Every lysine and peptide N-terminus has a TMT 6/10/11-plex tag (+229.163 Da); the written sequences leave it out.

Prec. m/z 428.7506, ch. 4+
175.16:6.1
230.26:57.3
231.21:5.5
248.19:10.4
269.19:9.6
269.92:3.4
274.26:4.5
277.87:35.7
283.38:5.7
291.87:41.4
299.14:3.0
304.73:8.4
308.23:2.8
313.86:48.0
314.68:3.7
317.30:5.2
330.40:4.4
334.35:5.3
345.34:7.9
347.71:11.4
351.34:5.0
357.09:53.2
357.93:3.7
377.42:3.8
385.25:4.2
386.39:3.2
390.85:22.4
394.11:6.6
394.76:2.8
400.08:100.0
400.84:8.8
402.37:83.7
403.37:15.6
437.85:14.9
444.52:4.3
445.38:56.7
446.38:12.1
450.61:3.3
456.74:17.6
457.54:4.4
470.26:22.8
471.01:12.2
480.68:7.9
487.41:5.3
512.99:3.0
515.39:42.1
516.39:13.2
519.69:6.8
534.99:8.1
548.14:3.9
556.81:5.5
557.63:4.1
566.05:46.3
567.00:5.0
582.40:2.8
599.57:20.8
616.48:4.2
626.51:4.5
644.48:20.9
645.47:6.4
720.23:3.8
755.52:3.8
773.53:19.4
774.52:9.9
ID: SQHKEELGAVR 0.99
Modified residues: only the fixed ones; Molecular formula: C68[13C]8H128N20[15N]2O22; Precursor mass error: -2.9 ppm; From protein: GRIP1-associated protein 1 (GRIPAP1, Q4V328); Protein positions: 445-455; Organism: Homo sapiens; Precursor neutral mass: 1710.973 Da; Order not fixed by the main ion series: none
Fragment assignments: 175.16 = y1; 274.26 = y2; 291.87 = b3++; 317.30 = b1; 345.34 = y3; 357.09 = b5+++; 400.08 = b6+++; 402.37 = y4; 403.37 = y4 isotope; 437.85 = b7+++; 445.38 = b2; 446.38 = b2 isotope; 456.74 = b8+++; 515.39 = y5; 516.39 = y5 isotope; 534.99 = b5++; 566.05 = y8++; 582.40 = b3; 599.57 = b6++; 644.48 = y6; 645.47 = y6 isotope; 755.52 = y7-H2O; 773.53 = y7; 774.52 = y7 isotope

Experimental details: Source species: Homo sapiens. enzyme=trypsin. Measured on LTQ Orbitrap Velos (CID). Fragments were measured at unit resolution, so match them within 0.5 m/z.